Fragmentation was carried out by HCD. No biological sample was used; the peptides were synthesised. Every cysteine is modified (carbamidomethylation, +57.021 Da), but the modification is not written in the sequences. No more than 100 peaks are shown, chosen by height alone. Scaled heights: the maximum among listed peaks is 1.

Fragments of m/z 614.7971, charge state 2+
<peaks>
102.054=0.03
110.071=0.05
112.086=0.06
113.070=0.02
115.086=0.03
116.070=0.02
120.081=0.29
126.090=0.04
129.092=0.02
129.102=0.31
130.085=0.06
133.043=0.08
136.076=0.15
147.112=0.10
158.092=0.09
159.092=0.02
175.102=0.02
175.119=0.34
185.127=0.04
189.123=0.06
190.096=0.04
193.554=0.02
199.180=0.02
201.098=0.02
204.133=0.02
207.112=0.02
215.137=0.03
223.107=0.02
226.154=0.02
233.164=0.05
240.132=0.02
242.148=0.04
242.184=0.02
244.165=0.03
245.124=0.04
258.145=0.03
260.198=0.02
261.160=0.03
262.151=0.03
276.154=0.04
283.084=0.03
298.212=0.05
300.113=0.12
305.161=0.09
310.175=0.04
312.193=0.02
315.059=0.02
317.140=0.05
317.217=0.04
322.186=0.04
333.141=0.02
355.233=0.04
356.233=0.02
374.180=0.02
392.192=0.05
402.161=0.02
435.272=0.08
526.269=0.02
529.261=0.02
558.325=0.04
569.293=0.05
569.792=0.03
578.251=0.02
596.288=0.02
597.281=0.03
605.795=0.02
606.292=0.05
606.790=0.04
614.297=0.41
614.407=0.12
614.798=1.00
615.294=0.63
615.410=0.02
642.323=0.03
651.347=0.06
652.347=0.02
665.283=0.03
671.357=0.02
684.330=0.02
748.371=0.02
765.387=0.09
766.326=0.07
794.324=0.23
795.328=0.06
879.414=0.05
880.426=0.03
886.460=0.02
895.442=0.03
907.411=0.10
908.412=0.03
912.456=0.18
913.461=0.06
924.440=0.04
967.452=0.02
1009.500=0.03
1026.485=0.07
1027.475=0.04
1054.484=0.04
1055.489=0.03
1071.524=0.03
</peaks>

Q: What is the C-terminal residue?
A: That is arginine (R).

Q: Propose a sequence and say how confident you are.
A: CRFNSELFR
Estimated probability: 99%
Other candidates: none in contention

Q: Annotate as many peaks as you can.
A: 175.12 (y1+), 322.19 (y2+), 435.27 (y3+), 651.35 (y5+), 765.39 (y6+), 912.46 (y7+), 317.14 (b2+), 578.25 (b4+), 665.28 (b5+), 333.14 (b5++), 794.32 (b6+), 907.41 (b7+), 1054.48 (b8+), 158.09 (y1-NH3+), 305.16 (y2-NH3+), 748.37 (y6-NH3+), 895.44 (y7-NH3+), 526.27 (y8-NH3++), 300.11 (b2-NH3+), 133.04 (a1+), 766.33 (a6+), 879.41 (a7+), 1026.49 (a8+), 605.80 (p-H2O++), 606.29 (p-NH3++), 614.80 (p++), 233.16 (int(LF-CO)), 261.16 (int(LF)), 102.05 (immonium E), 112.09 (immonium R-NH3), 120.08 (immonium F), 606.79 (p-NH3++ isotope), 615.29 (p++ isotope), 652.35 (y5+ isotope), 795.33 (b6+ isotope), 908.41 (b7+ isotope), 913.46 (y7+ isotope), 1055.49 (b8+ isotope)

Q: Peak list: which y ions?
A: y1, y2, y3, y5, y6 and y7.